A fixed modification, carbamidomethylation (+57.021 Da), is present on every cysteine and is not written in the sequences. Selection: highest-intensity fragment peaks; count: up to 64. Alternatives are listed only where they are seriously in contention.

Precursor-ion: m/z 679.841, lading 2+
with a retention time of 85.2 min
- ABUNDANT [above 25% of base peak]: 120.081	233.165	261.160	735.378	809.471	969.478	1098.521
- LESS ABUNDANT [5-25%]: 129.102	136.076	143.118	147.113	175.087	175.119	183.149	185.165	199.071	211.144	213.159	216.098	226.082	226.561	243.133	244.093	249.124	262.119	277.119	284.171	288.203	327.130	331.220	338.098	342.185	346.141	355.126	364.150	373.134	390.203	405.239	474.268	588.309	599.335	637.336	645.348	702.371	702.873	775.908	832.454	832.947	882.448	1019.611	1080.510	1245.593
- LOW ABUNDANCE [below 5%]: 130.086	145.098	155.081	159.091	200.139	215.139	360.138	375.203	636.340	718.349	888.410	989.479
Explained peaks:
120.081 immonium F
1098.521 y9
233.165 a2
969.478 y8
735.378 y6
261.160 b2
882.448 y7
175.119 y1
1245.593 y10
588.309 y5
288.203 y2
1080.510 y9-H2O
277.119 int. FE
249.124 int. FE-CO
262.119 int. FN
346.141 int. FES-H2O
474.268 y4
364.150 int. FES
243.133 int. EI
390.203 b3
215.139 int. EI-CO
718.349 y6-NH3
Top candidate: IFESFFNGEIR
Chance of being right: 99%
PTMs: none; Elemental formula: C64H91N15O18; Share of listed intensity explained: 60%; Observed mass: 1357.667 Da; Residues whose order the peaks leave open: G8-E9

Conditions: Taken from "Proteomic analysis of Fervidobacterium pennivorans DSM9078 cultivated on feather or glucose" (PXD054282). Sample: Fervidobacterium pennivorans DSM 9078. Conditions of this sample: strain: DSM 9078; genome: CP003260. The protein sample was treated with trypsin for digestion. MS/MS acquired on Orbitrap Exploris 480.